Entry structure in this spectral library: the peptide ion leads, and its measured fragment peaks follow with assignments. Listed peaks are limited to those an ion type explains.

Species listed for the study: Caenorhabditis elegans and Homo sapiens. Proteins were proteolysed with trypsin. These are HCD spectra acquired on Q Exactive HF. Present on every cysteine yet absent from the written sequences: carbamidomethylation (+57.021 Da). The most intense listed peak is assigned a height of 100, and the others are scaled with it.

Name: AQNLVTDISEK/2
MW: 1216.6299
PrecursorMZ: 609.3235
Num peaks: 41
84.045 13 imm. E-H2O
84.081 19 imm. K-NH3
86.097 71 imm. L/I
87.056 6 imm. N
101.071 10 imm. Q
102.055 15 imm. E
129.102 32 y1-H2O
130.087 20 y1-NH3
147.113 48 y1
172.108 8 a2
173.128 10 VT-CO internal
183.077 56 b2-NH3
183.113 8 VT-H2O internal
185.165 12 LV-CO internal
199.071 5 TD-H2O internal
200.103 100 b2
201.124 16 VT internal
213.160 5 LV internal
217.082 6 TD internal
228.134 21 NL internal
229.119 6 DI internal
258.145 13 y2-H2O
276.156 10 y2
297.121 14 b3-NH3
298.141 9 VTD-H2O internal
314.146 44 b3
316.152 15 VTD internal
327.202 16 NLV internal
330.165 7 TDI internal
363.187 39 y3
399.235 7 a4
427.232 9 b4
429.234 8 LVTD internal
476.271 29 y4
564.798 6 y10-H2O²⁺
591.302 19 y5
692.348 50 y6
791.416 53 y7
904.503 18 y8
1001.526 8 y9-NH3
1018.544 33 y9
Probability correct: 0.99

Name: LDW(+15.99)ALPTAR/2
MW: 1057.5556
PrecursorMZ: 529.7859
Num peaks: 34
86.097 97 imm. L/I
88.040 11 imm. D
112.087 3 imm. R-NH3
157.133 6 AL-CO internal
158.093 4 y1-NH3
159.092 11 imm. W
171.114 3 PT-CO internal
175.119 22 y1
183.149 12 LP-CO internal
185.128 5 AL internal
199.108 5 PT internal
201.123 26 a2
211.144 5 LP internal
222.631 4 y4²⁺
229.116 12 b2
246.123 10 W(+15.99)A-CO internal
246.154 4 y2
274.119 17 W(+15.99)A internal
290.116 3 DW(+15.99)-CO internal
318.108 10 DW(+15.99) internal
389.145 10 DW(+15.99)A internal
406.725 19 y7-H2O²⁺
413.181 3 b3-H2O
426.243 4 y4-H2O
427.231 18 y4-NH3
431.193 6 b3
444.257 100 y4
502.229 4 b4
540.315 3 y5-NH3
557.340 51 y5
628.379 57 y6
812.434 5 y7-H2O
830.451 21 y7
945.478 9 y8
Probability correct: 0.90

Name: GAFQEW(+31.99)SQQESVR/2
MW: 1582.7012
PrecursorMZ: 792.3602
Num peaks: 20
120.081 100 imm. F
129.066 8 b2
158.093 4 y1-NH3
159.091 5 imm. W
175.120 31 y1
274.187 7 y2
276.134 44 b3
361.219 12 y3
490.264 9 y4
505.244 4 a5
533.240 7 b5
618.321 11 y5
645.793 5 y10-H2O²⁺
746.387 13 y6
833.412 30 y7
1033.469 23 y8-H2O
1034.458 8 y8-NH3
1051.475 12 y8
1180.519 13 y9
1308.582 5 y10
Probability correct: 0.90